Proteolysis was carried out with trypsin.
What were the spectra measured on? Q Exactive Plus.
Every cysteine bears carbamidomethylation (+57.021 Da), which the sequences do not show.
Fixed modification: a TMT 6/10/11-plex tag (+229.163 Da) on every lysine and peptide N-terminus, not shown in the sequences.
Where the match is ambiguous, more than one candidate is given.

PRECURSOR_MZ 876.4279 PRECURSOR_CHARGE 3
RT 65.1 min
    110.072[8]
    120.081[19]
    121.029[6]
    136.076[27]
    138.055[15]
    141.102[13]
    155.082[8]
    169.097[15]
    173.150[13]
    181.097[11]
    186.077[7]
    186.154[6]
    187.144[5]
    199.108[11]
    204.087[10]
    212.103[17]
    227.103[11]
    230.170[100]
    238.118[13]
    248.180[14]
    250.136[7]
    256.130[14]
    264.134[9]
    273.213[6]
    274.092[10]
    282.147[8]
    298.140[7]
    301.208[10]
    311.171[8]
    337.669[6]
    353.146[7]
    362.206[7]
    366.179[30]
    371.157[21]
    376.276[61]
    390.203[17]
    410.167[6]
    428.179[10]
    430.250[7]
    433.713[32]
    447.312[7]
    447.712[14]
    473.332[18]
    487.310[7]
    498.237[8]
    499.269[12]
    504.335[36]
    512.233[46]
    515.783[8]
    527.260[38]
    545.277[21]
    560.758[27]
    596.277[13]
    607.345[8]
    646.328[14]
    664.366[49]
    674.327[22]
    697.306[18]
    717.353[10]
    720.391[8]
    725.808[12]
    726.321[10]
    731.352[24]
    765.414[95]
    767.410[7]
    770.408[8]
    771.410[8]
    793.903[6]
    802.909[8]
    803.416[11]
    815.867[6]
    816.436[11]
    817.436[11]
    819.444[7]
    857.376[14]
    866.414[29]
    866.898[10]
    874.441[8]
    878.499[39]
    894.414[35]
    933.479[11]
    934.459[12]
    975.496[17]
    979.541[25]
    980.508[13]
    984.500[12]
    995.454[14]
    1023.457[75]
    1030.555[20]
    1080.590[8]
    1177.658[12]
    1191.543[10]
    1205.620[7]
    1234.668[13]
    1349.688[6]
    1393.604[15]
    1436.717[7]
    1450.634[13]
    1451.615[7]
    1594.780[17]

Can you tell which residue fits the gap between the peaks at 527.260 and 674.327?
The residue mass of phenylalanine (F) is 147.068, which matches the gap of 147.067.

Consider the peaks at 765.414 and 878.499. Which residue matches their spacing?
Observed 113.085, residue mass 113.084, matched to leucine or isoleucine (L/I).

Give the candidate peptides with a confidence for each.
{"CHFGYEPASDGPTTLTCQK": "firm"}

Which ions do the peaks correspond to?
mz,ion
230.170,cleaved tag
765.414,y4
1023.457,b6
376.276,y1
664.366,y3
512.233,b6²⁺
878.499,y5
527.260,b2
504.335,y2
894.414,b5
366.179,b4²⁺
866.414,a5
136.076,Y immonium
560.758,b7²⁺
979.541,y6
731.352,b4
674.327,b3
371.157,int(PASD)
120.081,F immonium
697.306,b10²⁺
390.203,b1
169.097,int(PA)
1393.604,b10
256.130,int(PAS)
447.712,b5²⁺
646.328,a3
596.277,b8²⁺
238.118,int(PAS-H2O)
141.102,int(PA-CO)
1234.668,y9
1450.634,b11
499.269,a2
1177.658,y8
803.416,y13²⁺ M+1
199.108,int(PT)
181.097,int(PT-H2O)
227.103,int(EP)
1191.543,b8
428.179,int(PASDG)
264.134,b2²⁺
1080.590,y7
110.072,H immonium
802.909,y13²⁺
155.082,int(GP)
487.310,y2-NH3
362.206,a1
1436.717,y11
298.140,int(EPA)
793.903,y13-H2O²⁺
1349.688,y10
815.867,b13-H2O²⁺
337.669,b3²⁺
Further peaks fit a co-eluting peptide: AEDTAVYYCAK (2+, m/z 874.95): b2 430.250, y2 447.312, b3 545.277, y3 607.345, y4 770.408, b6 816.436